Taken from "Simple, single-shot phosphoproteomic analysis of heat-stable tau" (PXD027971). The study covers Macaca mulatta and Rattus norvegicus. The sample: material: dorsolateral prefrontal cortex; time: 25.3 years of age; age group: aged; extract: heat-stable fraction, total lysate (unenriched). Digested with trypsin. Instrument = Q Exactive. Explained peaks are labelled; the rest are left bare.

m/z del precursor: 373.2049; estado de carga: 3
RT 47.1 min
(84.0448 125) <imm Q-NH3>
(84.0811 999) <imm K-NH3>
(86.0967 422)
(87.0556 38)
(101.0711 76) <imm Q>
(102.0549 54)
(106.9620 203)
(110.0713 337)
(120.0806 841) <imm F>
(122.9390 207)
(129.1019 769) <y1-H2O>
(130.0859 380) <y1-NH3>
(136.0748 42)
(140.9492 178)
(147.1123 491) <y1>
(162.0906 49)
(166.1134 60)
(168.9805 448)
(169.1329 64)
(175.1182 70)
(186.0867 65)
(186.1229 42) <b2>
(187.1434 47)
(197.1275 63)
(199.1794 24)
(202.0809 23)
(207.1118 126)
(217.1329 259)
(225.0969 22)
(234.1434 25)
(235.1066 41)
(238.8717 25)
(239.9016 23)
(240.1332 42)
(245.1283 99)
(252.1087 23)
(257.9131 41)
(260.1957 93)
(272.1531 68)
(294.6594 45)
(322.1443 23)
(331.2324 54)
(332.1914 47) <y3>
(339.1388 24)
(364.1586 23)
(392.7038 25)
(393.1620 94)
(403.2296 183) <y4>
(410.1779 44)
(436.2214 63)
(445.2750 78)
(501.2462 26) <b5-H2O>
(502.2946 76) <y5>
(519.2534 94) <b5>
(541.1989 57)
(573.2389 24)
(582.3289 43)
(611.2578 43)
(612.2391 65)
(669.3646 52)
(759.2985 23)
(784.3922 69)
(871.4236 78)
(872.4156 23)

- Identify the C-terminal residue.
  Lysine [K].

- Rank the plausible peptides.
  - GKDAFPVAGQK, probability 0.99
Probable second peptide in the scan: PFSNSHNALK [z=3] - b2 245.1283, y2 260.1957, y3 331.2324, y4 445.2750, y5 582.3289, y6 669.3646